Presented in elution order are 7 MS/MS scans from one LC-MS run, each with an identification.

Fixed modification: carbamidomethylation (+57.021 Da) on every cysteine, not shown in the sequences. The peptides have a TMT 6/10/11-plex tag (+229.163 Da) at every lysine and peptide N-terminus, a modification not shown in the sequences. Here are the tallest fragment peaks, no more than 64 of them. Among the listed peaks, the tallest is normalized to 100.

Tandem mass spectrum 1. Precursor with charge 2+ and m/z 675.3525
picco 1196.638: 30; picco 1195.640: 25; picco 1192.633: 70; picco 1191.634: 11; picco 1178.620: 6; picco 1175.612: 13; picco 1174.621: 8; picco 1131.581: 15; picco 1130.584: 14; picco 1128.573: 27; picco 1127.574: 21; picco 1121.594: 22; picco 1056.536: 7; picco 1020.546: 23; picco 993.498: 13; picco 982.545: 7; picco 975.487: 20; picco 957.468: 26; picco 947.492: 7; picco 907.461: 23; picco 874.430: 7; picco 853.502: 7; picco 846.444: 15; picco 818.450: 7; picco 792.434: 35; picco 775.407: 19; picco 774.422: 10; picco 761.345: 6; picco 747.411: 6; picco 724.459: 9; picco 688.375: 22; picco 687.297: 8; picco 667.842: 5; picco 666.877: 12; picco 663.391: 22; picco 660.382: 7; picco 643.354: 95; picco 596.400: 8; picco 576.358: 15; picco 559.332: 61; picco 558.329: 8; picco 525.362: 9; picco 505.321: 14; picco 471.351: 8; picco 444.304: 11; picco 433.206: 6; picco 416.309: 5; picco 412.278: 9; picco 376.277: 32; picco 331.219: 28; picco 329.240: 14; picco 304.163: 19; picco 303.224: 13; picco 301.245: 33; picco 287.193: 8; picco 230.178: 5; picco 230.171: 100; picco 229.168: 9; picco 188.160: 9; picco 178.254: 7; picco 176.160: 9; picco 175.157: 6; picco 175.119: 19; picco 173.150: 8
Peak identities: 175.119 -> y1 | 304.163 -> y2 | 433.206 -> y3 | 761.345 -> y6 | 874.430 -> y7 | 329.240 -> b1 | 957.468 -> y8-CH4SO | 412.278 -> b2-CH4SO | 525.362 -> b3-CH4SO | 596.400 -> b4-CH4SO | 724.459 -> b5-CH4SO | 853.502 -> b6-CH4SO | 982.545 -> b7-CH4SO | 301.245 -> a1 | 643.354 -> parent-CH4SO++ | 230.171 -> tag ion
Proposed peptides:
  VM(+15.99)IAQEEER - 0.90

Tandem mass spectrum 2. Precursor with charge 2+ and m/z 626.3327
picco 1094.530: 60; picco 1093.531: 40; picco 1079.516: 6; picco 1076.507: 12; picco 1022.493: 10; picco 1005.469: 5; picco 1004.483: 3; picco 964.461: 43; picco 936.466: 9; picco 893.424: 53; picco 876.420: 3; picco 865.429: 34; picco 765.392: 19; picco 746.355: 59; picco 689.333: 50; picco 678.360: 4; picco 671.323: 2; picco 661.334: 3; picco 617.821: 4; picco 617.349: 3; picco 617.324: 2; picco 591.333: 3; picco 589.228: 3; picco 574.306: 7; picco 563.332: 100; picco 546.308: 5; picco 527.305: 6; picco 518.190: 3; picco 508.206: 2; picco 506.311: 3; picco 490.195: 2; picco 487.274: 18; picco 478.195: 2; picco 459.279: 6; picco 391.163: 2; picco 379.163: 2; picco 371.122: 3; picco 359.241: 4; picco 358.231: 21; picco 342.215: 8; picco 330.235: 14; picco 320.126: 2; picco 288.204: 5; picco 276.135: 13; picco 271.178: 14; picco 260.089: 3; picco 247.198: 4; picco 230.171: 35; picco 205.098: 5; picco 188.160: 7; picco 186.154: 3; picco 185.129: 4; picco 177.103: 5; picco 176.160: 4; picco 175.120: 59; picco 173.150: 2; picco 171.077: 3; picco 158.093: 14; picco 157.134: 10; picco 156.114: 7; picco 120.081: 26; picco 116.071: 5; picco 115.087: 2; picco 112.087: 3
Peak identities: 175.120 -> y1 | 288.204 -> y2 | 359.241 -> y3 | 506.311 -> y4 | 563.332 -> y5 | 678.360 -> y6 | 765.392 -> y7 | 358.231 -> b1 | 487.274 -> b2 | 574.306 -> b3 | 689.333 -> b4 | 746.355 -> b5 | 893.424 -> b6 | 964.461 -> b7 | 158.093 -> y1-NH3 | 271.178 -> y2-NH3 | 342.215 -> y3-NH3 | 661.334 -> y6-NH3 | 876.420 -> y8-H2O | 671.323 -> b4-H2O | 330.235 -> a1 | 459.279 -> a2 | 546.308 -> a3 | 865.429 -> a6 | 936.466 -> a7 | 617.324 -> parent-H2O++ | 617.821 -> parent-NH3++ | 157.134 -> int(AI-CO) | 177.103 -> int(GF-CO) | 185.129 -> int(AI) | 205.098 -> int(GF) | 260.089 -> int(SDG) | 276.135 -> int(GFA) | 320.126 -> int(DGF) | 391.163 -> int(DGFA) | 112.087 -> R-NH3 immonium | 120.081 -> F immonium | 230.171 -> tag ion
Proposed peptides:
  QESDGFAIR - 0.99

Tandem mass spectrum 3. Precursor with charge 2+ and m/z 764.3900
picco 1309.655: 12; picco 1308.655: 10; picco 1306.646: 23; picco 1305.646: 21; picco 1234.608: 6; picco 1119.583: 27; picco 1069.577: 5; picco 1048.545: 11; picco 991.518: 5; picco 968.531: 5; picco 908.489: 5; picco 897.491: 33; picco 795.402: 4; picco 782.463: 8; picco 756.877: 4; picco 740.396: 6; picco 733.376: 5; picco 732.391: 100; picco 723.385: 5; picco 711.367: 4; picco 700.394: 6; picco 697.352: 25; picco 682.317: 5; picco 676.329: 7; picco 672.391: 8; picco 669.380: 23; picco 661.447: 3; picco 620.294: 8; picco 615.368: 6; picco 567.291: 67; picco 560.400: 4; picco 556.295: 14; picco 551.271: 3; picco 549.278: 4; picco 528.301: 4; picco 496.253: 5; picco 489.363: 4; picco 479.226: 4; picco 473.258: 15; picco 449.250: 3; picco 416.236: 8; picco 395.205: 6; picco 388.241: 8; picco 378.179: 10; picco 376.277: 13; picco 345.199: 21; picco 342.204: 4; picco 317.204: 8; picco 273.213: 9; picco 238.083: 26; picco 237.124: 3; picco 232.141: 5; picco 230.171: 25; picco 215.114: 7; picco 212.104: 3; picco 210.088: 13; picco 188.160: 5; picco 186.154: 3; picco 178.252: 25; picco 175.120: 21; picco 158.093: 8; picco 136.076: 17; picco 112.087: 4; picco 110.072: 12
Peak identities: 175.120 -> y1 | 232.141 -> y2 | 395.205 -> y3 | 496.253 -> y4 | 567.291 -> y5 | 682.317 -> y6 | 795.402 -> y7 | 908.489 -> y8 | 345.199 -> b1 | 416.236 -> b2 | 473.258 -> b3 | 620.294 -> b4 | 733.376 -> b5 | 158.093 -> y1-NH3 | 215.114 -> y2-NH3 | 378.179 -> y3-NH3 | 479.226 -> y4-NH3 | 549.278 -> y5-H2O | 991.518 -> y9-CH4SO | 1048.545 -> y10-CH4SO | 1119.583 -> y11-CH4SO | 556.295 -> b4-CH4SO | 669.380 -> b5-CH4SO | 782.463 -> b6-CH4SO | 897.491 -> b7-CH4SO | 968.531 -> b8-CH4SO | 1069.577 -> b9-CH4SO | 317.204 -> a1 | 388.241 -> a2 | 732.391 -> parent-CH4SO++ | 342.204 -> int(LID) | 112.087 -> R-NH3 immonium | 136.076 -> Y immonium | 230.171 -> tag ion
Proposed peptides:
  DAGM(+15.99)LIDATYGR - 0.99

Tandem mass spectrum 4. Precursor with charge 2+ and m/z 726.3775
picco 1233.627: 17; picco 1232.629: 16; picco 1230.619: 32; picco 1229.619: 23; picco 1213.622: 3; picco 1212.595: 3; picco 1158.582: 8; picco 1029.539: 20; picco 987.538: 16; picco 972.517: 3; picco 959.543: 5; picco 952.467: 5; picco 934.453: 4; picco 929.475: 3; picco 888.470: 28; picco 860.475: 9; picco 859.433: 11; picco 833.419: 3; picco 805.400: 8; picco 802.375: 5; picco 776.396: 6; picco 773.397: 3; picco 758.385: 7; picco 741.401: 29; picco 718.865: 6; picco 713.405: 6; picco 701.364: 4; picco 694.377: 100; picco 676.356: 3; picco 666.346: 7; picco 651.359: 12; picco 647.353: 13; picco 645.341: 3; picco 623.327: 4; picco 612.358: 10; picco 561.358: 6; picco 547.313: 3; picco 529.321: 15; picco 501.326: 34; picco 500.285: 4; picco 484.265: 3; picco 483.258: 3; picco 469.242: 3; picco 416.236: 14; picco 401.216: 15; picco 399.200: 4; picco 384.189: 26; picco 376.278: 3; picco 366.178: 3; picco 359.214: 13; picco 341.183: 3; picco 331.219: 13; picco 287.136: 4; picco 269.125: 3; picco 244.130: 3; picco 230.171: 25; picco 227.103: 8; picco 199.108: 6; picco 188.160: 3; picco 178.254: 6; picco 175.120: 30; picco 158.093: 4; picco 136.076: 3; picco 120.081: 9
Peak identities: 175.120 -> y1 | 401.216 -> y3 | 500.285 -> y4 | 647.353 -> y5 | 776.396 -> y6 | 359.214 -> b1 | 416.236 -> b2 | 529.321 -> b3 | 676.356 -> b4 | 805.400 -> b5 | 952.467 -> b6 | 158.093 -> y1-NH3 | 287.136 -> y2-NH3 | 384.189 -> y3-NH3 | 483.258 -> y4-NH3 | 758.385 -> y6-H2O | 859.433 -> y7-CH4SO | 972.517 -> y8-CH4SO | 1029.539 -> y9-CH4SO | 612.358 -> b4-CH4SO | 741.401 -> b5-CH4SO | 888.470 -> b6-CH4SO | 934.453 -> b6-H2O | 987.538 -> b7-CH4SO | 331.219 -> a1 | 501.326 -> a3 | 694.377 -> parent-CH4SO++ | 120.081 -> F immonium | 230.171 -> tag ion
Proposed peptides:
  EGIM(+15.99)EFVPER - 0.99

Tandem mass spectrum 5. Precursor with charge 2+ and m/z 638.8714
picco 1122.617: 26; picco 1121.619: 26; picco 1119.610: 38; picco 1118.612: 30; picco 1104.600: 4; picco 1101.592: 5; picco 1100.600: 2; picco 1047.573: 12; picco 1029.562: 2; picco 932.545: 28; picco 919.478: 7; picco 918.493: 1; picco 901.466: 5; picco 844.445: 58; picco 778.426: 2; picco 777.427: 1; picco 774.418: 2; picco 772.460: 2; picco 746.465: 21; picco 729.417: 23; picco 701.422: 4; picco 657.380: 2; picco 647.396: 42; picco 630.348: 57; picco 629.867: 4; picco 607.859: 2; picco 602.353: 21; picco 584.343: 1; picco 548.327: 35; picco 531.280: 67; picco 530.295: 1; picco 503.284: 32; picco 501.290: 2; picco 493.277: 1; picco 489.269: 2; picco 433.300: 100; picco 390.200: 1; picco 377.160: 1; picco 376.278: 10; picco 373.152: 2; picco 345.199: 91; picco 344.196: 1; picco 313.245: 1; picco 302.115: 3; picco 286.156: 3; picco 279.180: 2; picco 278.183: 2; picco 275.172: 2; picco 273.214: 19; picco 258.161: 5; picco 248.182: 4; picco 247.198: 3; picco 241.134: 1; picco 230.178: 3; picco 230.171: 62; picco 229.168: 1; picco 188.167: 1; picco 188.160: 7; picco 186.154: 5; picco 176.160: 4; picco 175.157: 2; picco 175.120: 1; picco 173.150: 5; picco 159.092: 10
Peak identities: 376.278 -> y1 | 433.300 -> y2 | 548.327 -> y3 | 647.396 -> y4 | 746.465 -> y5 | 932.545 -> y6 | 345.199 -> b1 | 531.280 -> b2 | 630.348 -> b3 | 729.417 -> b4 | 844.445 -> b5 | 901.466 -> b6 | 503.284 -> a2 | 602.353 -> a3 | 701.422 -> a4 | 629.867 -> parent-H2O++ | 258.161 -> int(WV-CO) | 286.156 -> int(WV) | 159.092 -> W immonium | 230.171 -> tag ion
Proposed peptides:
  DWVVDGK - 0.99

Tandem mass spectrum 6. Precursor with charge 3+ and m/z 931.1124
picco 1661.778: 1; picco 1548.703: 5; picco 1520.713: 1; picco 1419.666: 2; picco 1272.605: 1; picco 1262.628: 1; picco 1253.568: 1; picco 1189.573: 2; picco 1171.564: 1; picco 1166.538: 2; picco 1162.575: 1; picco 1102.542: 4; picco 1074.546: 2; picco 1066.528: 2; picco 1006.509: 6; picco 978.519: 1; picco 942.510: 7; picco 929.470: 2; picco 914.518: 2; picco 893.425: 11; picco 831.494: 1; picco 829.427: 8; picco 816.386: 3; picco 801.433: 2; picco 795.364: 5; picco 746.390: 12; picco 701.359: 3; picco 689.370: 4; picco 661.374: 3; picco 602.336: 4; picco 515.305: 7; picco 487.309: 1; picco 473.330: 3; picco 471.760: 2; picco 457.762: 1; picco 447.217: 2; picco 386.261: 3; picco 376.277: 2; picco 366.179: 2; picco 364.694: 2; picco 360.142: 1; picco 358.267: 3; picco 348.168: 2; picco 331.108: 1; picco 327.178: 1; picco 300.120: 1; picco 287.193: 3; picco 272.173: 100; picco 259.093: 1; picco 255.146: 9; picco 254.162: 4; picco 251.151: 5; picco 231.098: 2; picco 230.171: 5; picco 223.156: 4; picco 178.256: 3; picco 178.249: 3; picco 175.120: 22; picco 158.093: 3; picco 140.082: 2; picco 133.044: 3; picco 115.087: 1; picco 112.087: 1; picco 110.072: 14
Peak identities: 175.120 -> y1 | 272.173 -> y2 | 701.359 -> y7 | 816.386 -> y8 | 929.470 -> y9 | 1066.528 -> y10 | 287.193 -> b1 | 386.261 -> b2 | 515.305 -> b3 | 602.336 -> b4 | 689.370 -> b5 | 746.390 -> b6 | 893.425 -> b7 | 1006.509 -> b8 | 1166.538 -> b9 | 1253.568 -> b10 | 158.093 -> y1-NH3 | 254.162 -> y2-H2O | 255.146 -> y2-NH3 | 829.427 -> b7-CH4SO | 942.510 -> b8-CH4SO | 1102.542 -> b9-CH4SO | 1189.573 -> b10-CH4SO | 1419.666 -> b12-CH4SO | 1548.703 -> b13-CH4SO | 358.267 -> a2 | 487.309 -> a3 | 661.374 -> a5 | 978.519 -> a8 | 223.156 -> int(LH-CO) | 231.098 -> int(TE) | 251.151 -> int(LH) | 259.093 -> int(EE) | 360.142 -> int(TEE) | 366.179 -> int(HLD) | 110.072 -> H immonium | 112.087 -> R-NH3 immonium | 133.044 -> C(cam) immonium | 230.171 -> tag ion
Proposed peptides:
  GVESSGM(+15.99)LCSTEELHLDSGLGDPR - 0.99

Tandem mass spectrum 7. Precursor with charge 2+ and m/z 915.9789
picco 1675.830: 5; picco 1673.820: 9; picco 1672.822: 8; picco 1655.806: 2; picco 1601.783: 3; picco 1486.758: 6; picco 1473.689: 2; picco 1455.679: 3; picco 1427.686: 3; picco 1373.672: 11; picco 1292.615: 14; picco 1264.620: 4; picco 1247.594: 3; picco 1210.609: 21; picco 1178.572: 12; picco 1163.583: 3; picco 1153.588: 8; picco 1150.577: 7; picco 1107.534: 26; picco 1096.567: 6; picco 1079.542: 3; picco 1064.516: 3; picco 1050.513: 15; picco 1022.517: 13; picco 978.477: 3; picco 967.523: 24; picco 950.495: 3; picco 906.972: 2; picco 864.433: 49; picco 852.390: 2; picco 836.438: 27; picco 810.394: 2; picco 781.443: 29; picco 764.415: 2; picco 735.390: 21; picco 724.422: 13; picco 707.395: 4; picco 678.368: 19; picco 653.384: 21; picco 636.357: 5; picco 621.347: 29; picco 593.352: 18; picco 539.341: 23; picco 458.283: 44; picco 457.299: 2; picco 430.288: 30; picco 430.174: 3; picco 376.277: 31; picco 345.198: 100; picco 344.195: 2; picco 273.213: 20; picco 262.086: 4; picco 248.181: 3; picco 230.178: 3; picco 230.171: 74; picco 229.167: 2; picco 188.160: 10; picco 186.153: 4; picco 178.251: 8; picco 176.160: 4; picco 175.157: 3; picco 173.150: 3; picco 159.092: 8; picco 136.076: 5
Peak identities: 376.277 -> y1 | 539.341 -> y2 | 653.384 -> y3 | 724.422 -> y4 | 781.443 -> y5 | 967.523 -> y6 | 1096.567 -> y7 | 1153.588 -> y8 | 1210.609 -> y9 | 1373.672 -> y10 | 1486.758 -> y11 | 345.198 -> b1 | 458.283 -> b2 | 621.347 -> b3 | 678.368 -> b4 | 735.390 -> b5 | 864.433 -> b6 | 1050.513 -> b7 | 1107.534 -> b8 | 1178.572 -> b9 | 1292.615 -> b10 | 1455.679 -> b11 | 636.357 -> y3-NH3 | 707.395 -> y4-NH3 | 764.415 -> y5-NH3 | 950.495 -> y6-NH3 | 1079.542 -> y7-NH3 | 430.288 -> a2 | 593.352 -> a3 | 836.438 -> a6 | 1022.517 -> a7 | 1150.577 -> a9 | 1264.620 -> a10 | 1427.686 -> a11 | 906.972 -> parent-H2O++ | 430.174 -> int(GGEW) | 136.076 -> Y immonium | 159.092 -> W immonium | 230.171 -> tag ion
Proposed peptides:
  DLYGGEWGANYK - 0.99

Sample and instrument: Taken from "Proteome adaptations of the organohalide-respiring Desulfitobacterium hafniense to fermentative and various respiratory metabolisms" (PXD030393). Organism of origin: Desulfitobacterium hafniense DCB-2. The sample was digested using trypsin. The instrument was Orbitrap Fusion Lumos, and the fragmentation method was HCD.